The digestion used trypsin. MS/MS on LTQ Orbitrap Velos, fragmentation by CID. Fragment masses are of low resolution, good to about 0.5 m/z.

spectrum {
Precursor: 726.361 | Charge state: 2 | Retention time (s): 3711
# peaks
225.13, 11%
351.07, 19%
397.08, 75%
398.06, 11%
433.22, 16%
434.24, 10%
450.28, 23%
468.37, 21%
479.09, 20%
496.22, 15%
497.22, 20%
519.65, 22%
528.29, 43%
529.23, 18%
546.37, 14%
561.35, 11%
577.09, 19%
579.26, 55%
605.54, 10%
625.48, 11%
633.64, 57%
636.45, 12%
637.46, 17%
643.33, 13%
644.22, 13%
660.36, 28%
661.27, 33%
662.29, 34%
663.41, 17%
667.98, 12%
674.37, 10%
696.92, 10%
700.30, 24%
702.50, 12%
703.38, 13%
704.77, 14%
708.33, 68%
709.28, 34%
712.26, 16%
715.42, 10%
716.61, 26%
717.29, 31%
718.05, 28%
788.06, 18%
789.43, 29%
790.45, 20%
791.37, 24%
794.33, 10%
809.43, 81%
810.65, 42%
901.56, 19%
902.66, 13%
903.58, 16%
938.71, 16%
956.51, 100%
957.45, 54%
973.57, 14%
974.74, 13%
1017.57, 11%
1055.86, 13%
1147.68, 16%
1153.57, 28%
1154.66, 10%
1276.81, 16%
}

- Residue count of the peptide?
  The peptide is 12 residues long.

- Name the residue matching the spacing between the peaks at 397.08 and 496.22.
  The gap amounts to 99.14; the matching residue is valine (V) at residue mass 99.07.

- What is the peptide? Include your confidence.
  (-17.03)-QLGDVFTEEKFR (prob. 0.99)

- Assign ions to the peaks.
  b2+ at 225.13, b4+ at 397.08, b4+ isotope at 398.06, y3-NH3+ at 433.22, y3+ at 450.28, b5+ at 496.22, y8++ at 528.29, y4+ at 579.26, b6+ at 643.33, y5+ at 708.33, y5+ isotope at 709.28, parent-H2O++ at 717.29, y6-H2O+ at 791.37, y6+ at 809.43, y7+ at 956.51, y7+ isotope at 957.45, y9-NH3+ at 1153.57, y9-NH3+ isotope at 1154.66

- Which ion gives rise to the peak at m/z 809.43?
  The identity of the m/z 809.43 peak is y6+: the last 6 residues (TEEKFR), charge 1+.

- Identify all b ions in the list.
  b2, b4, b5 and b6.